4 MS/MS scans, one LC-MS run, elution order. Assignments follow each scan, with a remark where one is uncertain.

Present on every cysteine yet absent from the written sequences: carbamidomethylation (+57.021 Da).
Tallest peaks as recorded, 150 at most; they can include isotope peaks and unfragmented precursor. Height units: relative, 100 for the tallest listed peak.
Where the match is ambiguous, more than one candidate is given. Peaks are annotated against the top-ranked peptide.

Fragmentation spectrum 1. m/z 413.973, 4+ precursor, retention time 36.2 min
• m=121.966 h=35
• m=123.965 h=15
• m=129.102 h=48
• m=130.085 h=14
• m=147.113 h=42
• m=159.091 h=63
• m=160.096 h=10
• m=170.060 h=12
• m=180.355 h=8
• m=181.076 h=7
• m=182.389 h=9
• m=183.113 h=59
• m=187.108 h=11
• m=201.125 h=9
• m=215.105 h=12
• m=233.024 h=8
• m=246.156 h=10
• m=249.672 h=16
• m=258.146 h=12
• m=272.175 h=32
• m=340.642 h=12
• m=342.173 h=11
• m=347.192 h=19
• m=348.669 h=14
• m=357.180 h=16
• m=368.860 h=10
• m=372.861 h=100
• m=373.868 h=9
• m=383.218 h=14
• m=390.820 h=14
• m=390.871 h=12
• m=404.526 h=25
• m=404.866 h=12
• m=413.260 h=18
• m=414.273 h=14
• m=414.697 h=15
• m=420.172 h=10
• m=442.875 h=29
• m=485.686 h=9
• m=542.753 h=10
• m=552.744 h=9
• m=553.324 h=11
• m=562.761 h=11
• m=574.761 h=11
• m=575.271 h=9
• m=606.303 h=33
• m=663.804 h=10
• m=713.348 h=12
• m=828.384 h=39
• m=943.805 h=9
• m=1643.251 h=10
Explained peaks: 246.16 y2 +AR, 383.22 y3 +H, 553.32 y5 +GI, 713.35 y6 +C, 357.18 y6^2+, 828.38 y7 +D, 348.67 y6-NH3^2+, 159.09 imm. W, 160.10 imm. W M+1
Ranked matches:
1. VKNAIWIDCGIHAR [0.90]
Modifications: only the fixed ones; Share of listed intensity explained: 19%; Backbone bonds with an ion: 5 of 13; From protein: Carboxypeptidase B2 (Cpb2, Q9EQV9); Protein positions: 169-182; Protein's organism: Rattus norvegicus

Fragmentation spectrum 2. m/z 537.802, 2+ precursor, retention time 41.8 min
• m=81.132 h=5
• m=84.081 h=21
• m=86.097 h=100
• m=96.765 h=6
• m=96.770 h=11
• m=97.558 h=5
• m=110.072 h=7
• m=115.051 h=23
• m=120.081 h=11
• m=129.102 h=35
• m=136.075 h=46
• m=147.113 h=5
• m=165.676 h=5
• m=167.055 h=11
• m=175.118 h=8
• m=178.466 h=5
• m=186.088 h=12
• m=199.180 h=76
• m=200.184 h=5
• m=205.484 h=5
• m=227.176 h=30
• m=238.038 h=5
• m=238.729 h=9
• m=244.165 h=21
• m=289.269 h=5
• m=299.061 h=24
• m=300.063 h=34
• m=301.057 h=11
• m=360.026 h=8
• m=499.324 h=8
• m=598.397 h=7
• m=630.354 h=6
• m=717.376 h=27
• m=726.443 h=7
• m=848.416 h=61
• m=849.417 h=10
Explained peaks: 175.12 y1 +R, 630.35 y5, 717.38 y6 +S, 848.42 y7 +M, 227.18 b2 +II, 199.18 a2, 86.10 imm. L/I, 200.18 a2 M+1, 849.42 y7 M+1
Ranked matches:
1. IIMSVLNER [0.65]

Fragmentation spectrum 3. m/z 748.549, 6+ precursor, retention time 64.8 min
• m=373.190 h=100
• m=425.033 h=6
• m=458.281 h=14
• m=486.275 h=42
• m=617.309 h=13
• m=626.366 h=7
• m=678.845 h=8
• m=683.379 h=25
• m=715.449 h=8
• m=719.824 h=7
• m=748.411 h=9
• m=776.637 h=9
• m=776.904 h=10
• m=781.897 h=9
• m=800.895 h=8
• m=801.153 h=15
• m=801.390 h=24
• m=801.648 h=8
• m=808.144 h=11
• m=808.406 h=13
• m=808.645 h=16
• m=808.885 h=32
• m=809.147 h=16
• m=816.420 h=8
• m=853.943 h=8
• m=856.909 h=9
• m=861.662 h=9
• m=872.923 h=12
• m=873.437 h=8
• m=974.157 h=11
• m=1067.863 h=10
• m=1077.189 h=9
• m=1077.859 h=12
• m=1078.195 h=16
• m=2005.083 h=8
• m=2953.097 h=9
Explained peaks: no ion series assigned
Ranked matches: no confident match

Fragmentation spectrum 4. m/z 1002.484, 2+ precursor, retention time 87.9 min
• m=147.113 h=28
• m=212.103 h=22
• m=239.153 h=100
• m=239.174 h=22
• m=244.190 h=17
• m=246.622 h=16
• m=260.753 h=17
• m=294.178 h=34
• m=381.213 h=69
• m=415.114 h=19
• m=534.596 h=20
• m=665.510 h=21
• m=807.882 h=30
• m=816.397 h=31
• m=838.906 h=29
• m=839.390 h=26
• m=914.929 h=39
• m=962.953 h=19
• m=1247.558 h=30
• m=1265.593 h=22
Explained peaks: no ion series assigned
Ranked matches: not identified

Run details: Organism of origin: Rattus norvegicus. The study examines how the pesticide and mitochondrial complex I inhibitor tebufenpyrad affects liver cells using proteomics. Primary rat hepatocytes were exposed for 24 hours to tebufenpyrad or a DMSO solvent control in triplicate, and both cell lysates and culture media (secretome) were analysed. Cells lysed in IP lysis buffer; media proteins acetone-precipitated; urea denaturation, TCEP reduction, iodoacetamide alkylation, trypsin digestion, C18 tip desalting; LC-MS/MS on Q Exactive. Sample conditions: treatment: vehicle (DMSO); dose: 0 µM (1% DMSO); time: 24 h. The protease here was trypsin. Measured on Q Exactive.